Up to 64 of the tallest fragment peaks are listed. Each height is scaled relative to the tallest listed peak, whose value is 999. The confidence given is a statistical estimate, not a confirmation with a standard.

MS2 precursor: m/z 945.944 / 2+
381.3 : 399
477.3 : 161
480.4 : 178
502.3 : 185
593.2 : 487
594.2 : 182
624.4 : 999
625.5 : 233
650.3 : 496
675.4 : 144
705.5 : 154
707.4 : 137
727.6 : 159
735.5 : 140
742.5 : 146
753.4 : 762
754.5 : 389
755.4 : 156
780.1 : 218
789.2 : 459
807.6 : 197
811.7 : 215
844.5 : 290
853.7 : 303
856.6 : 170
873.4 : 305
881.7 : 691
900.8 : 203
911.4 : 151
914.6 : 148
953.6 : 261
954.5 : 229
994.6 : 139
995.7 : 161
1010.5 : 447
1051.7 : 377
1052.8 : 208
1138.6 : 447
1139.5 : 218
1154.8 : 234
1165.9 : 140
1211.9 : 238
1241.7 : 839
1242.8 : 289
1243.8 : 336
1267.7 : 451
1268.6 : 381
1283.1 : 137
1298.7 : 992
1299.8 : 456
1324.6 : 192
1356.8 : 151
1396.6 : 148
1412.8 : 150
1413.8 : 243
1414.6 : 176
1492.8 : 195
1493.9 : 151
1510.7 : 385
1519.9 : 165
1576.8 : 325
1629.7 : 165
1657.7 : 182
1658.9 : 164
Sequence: GKEYD[+57.0215]SC[+57.0215]IKEGSVFSK
Chance of being right: 65%
Runners-up: other (35%)
Observed mass: 1889.873 Da
Fragment assignments: 381.3 y3, 480.4 y4, 624.4 y6, 753.4 y7, 881.7 y8, 994.6 y9, 1154.8 y10, 1241.7 y11, 1413.8 y12, 707.4 y12++, 1576.8 y13, 789.2 y13++, 853.7 y14++, 650.3 b5, 1010.5 b8, 1138.6 b9, 1267.7 b10, 1324.6 b11, 1510.7 b13, 1657.7 b14, 735.5 y7-H2O, 780.1 y13-H2O++, 1492.8 b13-H2O, 625.5 y6 13C, 754.5 y7 13C, 1139.5 b9 13C, 1242.8 y11 13C, 1268.6 b10 13C, 1414.6 y12 13C, 1493.9 b13-H2O 13C, 1658.9 b14 13C

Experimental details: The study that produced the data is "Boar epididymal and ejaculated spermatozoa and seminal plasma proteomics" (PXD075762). The sample was prepared from Sus scrofa domesticus. Sample conditions: strain: Pietrain; material: ejaculated spermatozoa; health: mature fertile; fraction: gel band 18; extract: SDS extraction, SDS-PAGE in-gel tryptic digest. The proteins underwent trypsin digestion. The mass spectrometer used was LTQ Orbitrap Velos, with CID as the fragmentation method. Low-resolution MS/MS; allow 0.5 m/z on fragment masses.